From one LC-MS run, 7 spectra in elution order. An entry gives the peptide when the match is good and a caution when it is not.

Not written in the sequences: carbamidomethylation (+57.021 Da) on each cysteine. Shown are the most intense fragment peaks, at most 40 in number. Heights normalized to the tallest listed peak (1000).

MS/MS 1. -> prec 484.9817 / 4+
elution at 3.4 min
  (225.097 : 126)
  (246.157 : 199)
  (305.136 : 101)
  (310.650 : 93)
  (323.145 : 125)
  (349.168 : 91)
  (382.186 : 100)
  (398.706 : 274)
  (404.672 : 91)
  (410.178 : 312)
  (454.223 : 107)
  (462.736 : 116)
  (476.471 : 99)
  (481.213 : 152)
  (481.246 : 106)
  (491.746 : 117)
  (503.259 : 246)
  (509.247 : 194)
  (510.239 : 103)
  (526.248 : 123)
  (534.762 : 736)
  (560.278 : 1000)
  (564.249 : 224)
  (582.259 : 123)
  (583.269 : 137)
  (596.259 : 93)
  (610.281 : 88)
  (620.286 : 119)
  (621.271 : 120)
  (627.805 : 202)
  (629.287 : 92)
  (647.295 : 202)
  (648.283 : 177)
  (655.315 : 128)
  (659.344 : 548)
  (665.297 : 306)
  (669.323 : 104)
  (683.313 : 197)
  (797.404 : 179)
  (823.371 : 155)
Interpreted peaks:
225.097  int(HS)
246.157  y(2)
305.136  b(3)-18
323.145  b(3)
382.186  a(4)
398.706  y(8)^2
410.178  b(4)
454.223  y(9)-17^2
462.736  y(9)^2
481.213  b(5)
503.259  y(5)
526.248  y(11)-17^2
534.762  y(11)^2
560.278  y(6)
564.249  b(6)-18
582.259  b(6)
627.805  y(12)^2
655.315  a(7)
659.344  y(7)
665.297  b(7)-18
669.323  y(13)-18^2
683.313  b(7)
Proposed peptide: NAHSATTWSGQHVGGAEAR 75%; other 25%

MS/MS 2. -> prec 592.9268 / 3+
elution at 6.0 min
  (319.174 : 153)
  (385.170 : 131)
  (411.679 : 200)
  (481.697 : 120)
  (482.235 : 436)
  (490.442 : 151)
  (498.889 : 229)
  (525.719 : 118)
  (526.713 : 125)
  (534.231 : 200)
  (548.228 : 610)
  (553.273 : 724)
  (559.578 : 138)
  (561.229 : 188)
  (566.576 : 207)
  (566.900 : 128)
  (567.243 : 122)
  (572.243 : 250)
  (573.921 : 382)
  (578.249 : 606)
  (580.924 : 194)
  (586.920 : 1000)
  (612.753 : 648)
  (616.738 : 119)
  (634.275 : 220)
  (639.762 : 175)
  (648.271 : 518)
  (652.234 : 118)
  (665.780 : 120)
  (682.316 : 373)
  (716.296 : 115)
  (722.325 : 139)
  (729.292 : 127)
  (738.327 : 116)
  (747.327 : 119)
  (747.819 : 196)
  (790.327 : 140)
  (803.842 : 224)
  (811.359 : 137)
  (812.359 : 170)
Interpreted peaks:
319.174  y(3)
385.170  b(4)
482.235  y(4)
553.273  y(5)
573.921  y(15)^3
586.920  parent-18^3
682.316  y(6)
738.327  y(13)-18^2
747.327  y(13)^2
811.359  y(7)
Proposed peptide: GPETVELTTEEAYSGR + a calcium ion in place of two protons (+37.947 Da) (site open) 40%; other 60%

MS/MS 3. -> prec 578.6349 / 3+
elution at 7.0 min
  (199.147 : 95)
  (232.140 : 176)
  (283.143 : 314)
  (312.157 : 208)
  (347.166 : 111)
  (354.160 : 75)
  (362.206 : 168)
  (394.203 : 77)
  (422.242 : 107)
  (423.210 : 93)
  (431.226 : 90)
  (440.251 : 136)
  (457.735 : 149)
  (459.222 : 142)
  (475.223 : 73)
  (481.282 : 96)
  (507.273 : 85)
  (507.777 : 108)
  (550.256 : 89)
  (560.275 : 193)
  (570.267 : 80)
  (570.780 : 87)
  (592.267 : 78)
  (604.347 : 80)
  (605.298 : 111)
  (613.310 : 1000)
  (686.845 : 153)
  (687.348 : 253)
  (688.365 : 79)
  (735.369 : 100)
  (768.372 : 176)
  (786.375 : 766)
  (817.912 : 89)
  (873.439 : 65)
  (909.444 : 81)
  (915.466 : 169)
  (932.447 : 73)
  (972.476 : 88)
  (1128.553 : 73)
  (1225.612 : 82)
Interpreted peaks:
199.147  b(2)
232.140  y(2)
312.157  int(PDV)
347.166  y(3)
362.206  b(3)
440.251  int(PDVK)
457.735  y(8)^2
459.222  int(FPDV)
507.273  y(9)^2
507.777  y(9)^2 iso1
560.275  y(5)
613.310  y(11)^2
686.845  y(12)^2
687.348  y(12)^2 iso1
768.372  y(13)^2
786.375  y(7)
817.912  y(14)^2
1128.553  y(10)
1225.612  y(11)
Proposed peptide: VVYFPDVKPENVN[+0.9840]GR 99%
Elemental formula: C79H120N20O24
Intensity explained: 66%
Taxon: Acetivibrio thermocellus
Stretches of unproven order: P9-E10, N11-V12, G14-R15

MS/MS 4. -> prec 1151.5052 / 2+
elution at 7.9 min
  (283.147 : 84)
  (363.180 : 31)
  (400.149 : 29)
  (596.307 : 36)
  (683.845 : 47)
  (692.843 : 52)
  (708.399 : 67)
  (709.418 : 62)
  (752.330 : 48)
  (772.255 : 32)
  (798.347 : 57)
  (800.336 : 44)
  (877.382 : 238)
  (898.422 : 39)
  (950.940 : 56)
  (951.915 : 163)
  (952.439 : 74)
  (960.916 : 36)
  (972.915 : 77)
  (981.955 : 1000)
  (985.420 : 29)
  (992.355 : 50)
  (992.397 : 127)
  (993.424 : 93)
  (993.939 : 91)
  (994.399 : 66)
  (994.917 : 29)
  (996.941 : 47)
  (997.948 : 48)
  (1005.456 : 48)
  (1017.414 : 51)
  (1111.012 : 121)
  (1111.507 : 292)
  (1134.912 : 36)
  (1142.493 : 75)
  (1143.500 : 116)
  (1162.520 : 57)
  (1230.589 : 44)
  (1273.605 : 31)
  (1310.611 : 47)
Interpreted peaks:
283.147  a(2)
363.180  y(3)
798.347  b(6)
877.382  y(8)
951.915  y(17)-18^2
960.916  y(17)^2
992.397  y(9)
1142.493  parent-18^2
1162.520  y(11)
1310.611  b(11)
Proposed peptide: FYAW[+15.9949]DVVNEAVDPNTSDGMR 35%; other 65%

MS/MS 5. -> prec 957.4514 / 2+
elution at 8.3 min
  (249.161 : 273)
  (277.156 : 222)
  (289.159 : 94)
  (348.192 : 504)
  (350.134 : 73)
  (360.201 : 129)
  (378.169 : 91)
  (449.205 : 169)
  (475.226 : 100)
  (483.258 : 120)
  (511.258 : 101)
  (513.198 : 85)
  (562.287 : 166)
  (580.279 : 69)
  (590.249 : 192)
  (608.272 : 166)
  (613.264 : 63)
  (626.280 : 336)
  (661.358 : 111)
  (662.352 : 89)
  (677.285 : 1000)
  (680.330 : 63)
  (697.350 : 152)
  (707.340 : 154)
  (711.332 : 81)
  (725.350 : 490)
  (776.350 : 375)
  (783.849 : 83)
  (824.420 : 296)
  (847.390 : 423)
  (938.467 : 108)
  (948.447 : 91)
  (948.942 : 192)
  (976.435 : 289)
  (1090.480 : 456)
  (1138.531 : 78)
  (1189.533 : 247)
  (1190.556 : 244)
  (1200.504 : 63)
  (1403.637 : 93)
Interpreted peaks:
249.161  a(2)
277.156  b(2)
289.159  y(2)
348.192  b(3)
350.134  int(AYD)
360.201  y(3)
378.169  int(YDV)
449.205  int(AYDV)
475.226  y(4)
483.258  a(4)
511.258  b(4)
513.198  int(YAYD)
590.249  y(5)
608.272  b(5)-18
626.280  b(5)
677.285  y(6)
697.350  a(6)
707.340  b(6)-18
725.350  b(6)
776.350  y(7)
783.849  y(14)^2
824.420  b(7)
847.390  y(8)
938.467  b(8)
948.447  parent-18^2
948.942  parent-17^2
976.435  y(9)
1090.480  y(10)
1138.531  b(10)
1189.533  y(11)
1403.637  y(13)
Proposed peptide: LYAYDVVNEAVSDDANR 99%
Elemental formula: C82H124N22O31
Intensity explained: 88%
Taxon: Acetivibrio thermocellus
Stretches of unproven order: L1-Y2, N16-R17

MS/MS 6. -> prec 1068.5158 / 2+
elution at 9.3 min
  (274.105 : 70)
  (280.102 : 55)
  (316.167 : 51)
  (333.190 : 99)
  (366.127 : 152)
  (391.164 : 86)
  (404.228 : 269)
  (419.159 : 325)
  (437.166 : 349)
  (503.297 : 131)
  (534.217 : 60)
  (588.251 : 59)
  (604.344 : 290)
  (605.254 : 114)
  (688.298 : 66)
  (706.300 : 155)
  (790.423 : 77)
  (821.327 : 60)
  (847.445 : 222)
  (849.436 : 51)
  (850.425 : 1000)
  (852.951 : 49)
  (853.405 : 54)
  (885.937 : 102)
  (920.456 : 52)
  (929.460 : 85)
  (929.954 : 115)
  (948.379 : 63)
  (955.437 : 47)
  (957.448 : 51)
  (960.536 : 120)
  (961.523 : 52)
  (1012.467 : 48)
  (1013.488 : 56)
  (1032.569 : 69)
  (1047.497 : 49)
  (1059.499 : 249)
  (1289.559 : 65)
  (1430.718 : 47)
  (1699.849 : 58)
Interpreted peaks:
274.105  int(DSA)
316.167  y(2)-17
333.190  y(2)
366.127  b(3)
404.228  y(3)
419.159  b(4)-18
437.166  b(4)
503.297  y(4)
534.217  b(5)
604.344  y(5)
605.254  b(6)
688.298  b(7)-18
706.300  b(7)
790.423  y(6)
821.327  b(8)
847.445  y(7)
850.425  y(17)^2
885.937  y(18)^2
920.456  y(19)-18^2
929.460  y(19)^2
929.954  y(19)^2 iso1
960.536  y(8)
1059.499  parent-18^2
1289.559  b(14)
1430.718  y(14)
1699.849  y(17)
Proposed peptide: YDSAPATDGS[-18.0106]GTALGWTVAWK 40%; YDSAPATDGSGT[-18.0106]ALGWTVAWK 40%; YDSAPATD[-18.0106]GSGTALGWTVAWK 5%; other 15%
Localization is not certain.
Taxon: Streptomyces avidinii

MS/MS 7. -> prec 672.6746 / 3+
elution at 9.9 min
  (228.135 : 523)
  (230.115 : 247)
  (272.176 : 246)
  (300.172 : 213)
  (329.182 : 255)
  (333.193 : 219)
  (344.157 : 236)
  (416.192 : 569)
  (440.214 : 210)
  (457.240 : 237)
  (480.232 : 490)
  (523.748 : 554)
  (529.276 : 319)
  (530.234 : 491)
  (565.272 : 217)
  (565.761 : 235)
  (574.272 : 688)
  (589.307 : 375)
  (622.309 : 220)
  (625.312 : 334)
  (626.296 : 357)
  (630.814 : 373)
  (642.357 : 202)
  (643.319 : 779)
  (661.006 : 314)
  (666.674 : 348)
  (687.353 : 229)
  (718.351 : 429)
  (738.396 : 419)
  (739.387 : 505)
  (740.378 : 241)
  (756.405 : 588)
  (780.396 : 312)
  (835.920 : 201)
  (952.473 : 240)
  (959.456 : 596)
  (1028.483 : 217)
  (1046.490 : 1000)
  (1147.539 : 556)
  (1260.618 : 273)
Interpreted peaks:
228.135  b(2)
230.115  int(TQ)
272.176  int(WL-28)
300.172  int(WL)
329.182  b(3)
333.193  y(2)
344.157  int(NTQ)
416.192  int(TQW)
440.214  b(4)-17
457.240  b(4)
480.232  y(9)^2
523.748  y(10)^2
529.276  int(TQWL)
530.234  int(NTQW)
565.272  y(11)-18^2
565.761  y(11)-17^2
574.272  y(11)^2
589.307  y(5)
625.312  b(5)-18
626.296  b(5)-17
630.814  y(12)^2
643.319  b(5)
666.674  parent-18^3
687.353  y(13)^2
718.351  y(6)
738.396  b(6)-18
756.405  b(6)
780.396  y(14)^2
959.456  y(9)
1028.483  y(10)-18
1046.490  y(10)
1147.539  y(11)
1260.618  y(12)
Proposed peptide: INTQWLLTSGT[-18.0106]TEANAWK 45%; INTQWLLTSGTT[-18.0106]EANAWK 40%; other 15%
Localization is not certain.
Taxon: Streptomyces avidinii

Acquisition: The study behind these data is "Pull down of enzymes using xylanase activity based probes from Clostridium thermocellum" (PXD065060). The material is from Acetivibrio thermocellus DSM 2360. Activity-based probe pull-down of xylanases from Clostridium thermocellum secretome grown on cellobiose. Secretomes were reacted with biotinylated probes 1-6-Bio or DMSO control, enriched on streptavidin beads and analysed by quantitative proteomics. Conditions of this sample: strain: DSM 2360; material: secretome; medium: MTC medium with cellobiose. Enzyme: trypsin. The instrument used was timsTOF HT.